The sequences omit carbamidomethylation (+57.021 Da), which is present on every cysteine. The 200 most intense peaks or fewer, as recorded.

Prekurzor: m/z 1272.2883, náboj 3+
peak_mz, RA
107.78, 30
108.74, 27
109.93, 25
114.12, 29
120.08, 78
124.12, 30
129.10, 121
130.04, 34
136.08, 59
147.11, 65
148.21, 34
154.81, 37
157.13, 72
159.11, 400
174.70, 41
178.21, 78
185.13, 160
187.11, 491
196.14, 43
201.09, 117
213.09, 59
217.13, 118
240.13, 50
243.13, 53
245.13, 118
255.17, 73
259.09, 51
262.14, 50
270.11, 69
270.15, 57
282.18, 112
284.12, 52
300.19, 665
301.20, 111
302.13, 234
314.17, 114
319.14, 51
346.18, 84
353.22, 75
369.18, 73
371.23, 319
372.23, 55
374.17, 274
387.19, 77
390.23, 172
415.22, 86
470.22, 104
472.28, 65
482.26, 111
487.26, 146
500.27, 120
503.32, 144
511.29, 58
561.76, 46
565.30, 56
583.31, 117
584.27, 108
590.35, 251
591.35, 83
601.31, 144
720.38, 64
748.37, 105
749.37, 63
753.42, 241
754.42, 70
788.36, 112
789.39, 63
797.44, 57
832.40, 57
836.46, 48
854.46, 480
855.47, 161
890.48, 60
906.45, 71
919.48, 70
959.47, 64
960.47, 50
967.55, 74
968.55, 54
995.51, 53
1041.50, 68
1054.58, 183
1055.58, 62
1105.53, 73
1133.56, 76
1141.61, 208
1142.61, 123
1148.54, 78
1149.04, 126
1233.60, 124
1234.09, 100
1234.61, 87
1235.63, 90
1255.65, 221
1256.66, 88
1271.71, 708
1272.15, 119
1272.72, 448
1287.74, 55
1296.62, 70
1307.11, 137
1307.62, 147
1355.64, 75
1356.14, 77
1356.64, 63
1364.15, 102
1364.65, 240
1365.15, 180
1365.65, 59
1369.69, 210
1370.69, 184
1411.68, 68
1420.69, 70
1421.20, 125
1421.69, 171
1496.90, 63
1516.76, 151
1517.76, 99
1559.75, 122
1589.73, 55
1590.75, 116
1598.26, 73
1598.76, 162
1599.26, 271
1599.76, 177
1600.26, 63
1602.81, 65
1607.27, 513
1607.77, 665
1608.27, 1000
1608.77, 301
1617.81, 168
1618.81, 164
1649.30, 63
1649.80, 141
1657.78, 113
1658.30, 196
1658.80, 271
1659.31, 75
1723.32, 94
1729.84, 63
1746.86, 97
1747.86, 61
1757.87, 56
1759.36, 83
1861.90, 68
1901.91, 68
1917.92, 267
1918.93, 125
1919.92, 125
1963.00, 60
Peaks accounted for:
147.11 y1 +K
262.14 y2 +D
390.23 y3 +K
503.32 y4 +L
590.35 y5 +S
753.42 y6 +Y
854.46 y7 +T
967.55 y8 +I
1054.58 y9 +S
1141.61 y10 +S
1255.65 y11 +N
1369.69 y12 +N
1516.76 y13 +F
1617.81 y14 +T
1746.86 y15 +E
1917.92 y17 +GN
959.47 y17++
1148.54 y21++
1233.60 y23++ +GL
1364.15 y25++ +NF
1420.69 y26++ +L
1607.27 y29++ +PFE
187.11 b2 +SV
300.19 b3 +I
371.23 b4 +A
500.27 b5 +E
129.10 y1-H2O
372.23 y3-H2O
836.46 y7-H2O
1729.84 y15-NH3
1355.64 y25-NH3++
1411.68 y26-H2O++
1598.26 y29-H2O++
1598.76 y29-NH3++
1649.30 y30-NH3++
282.18 b3-H2O
353.22 b4-H2O
482.26 b5-H2O
583.31 b6-H2O
159.11 a2
472.28 a5
157.13 int(IA-CO)
185.13 int(IA)
201.09 int(AE)
217.13 int(PF-CO)
243.13 int(EL)
245.13 int(PF)
284.12 int(AET-H2O)
302.13 int(AET)
314.17 int(IAE)
319.14 int(NFG)
346.18 int(TPF)
374.17 int(PFE)
415.22 int(IAET)
487.26 int(PFEL)
748.37 int(PFELNF)
120.08 Imm-F
136.08 Imm-Y
301.20 b3 13C
591.35 y5 13C
749.37 int(PFELNF) 13C
754.42 y6 13C
855.47 y7 13C
968.55 y8 13C
1055.58 y9 13C
1142.61 y10 13C
1149.04 y21++ 13C
1234.09 y23++ 13C
1234.61 y23++ 13C2
1256.66 y11 13C
1356.14 y25-NH3++ 13C
1356.64 y25-NH3++ 13C2
1364.65 y25++ 13C
1365.15 y25++ 13C2
1365.65 y25++ 13C3
1370.69 y12 13C
1421.20 y26++ 13C
1421.69 y26++ 13C2
1517.76 y13 13C
1599.26 y29-NH3++ 13C
1599.76 y29-NH3++ 13C2
1600.26 y29-NH3++ 13C3
1607.77 y29++ 13C
1608.27 y29++ 13C2
1608.77 y29++ 13C3
1618.81 y14 13C
1649.80 y30-NH3++ 13C
1747.86 y15 13C
1918.93 y17 13C
1919.92 y17 13C2
Leading candidate: SVIAETPFELNFGLSGAYGNETFNNSSITYSLKDK selected as M+1 (confidence 0.90)
Mods: none
Elemental formula: C171H257N41O58
Calculated monoisotopic mass: 3812.8421 Da
Explained intensity: 72%
Precursor neutral mass: 3813.843 Da (M+1 peak)

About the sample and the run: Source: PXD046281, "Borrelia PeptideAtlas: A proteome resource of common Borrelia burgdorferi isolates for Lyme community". Taxonomy: Borreliella burgdorferi. Sample conditions: run type: fraction series; strain: B31-5A4; extract: total proteome, high pH reversed-phase fractionation; fraction: fraction 8.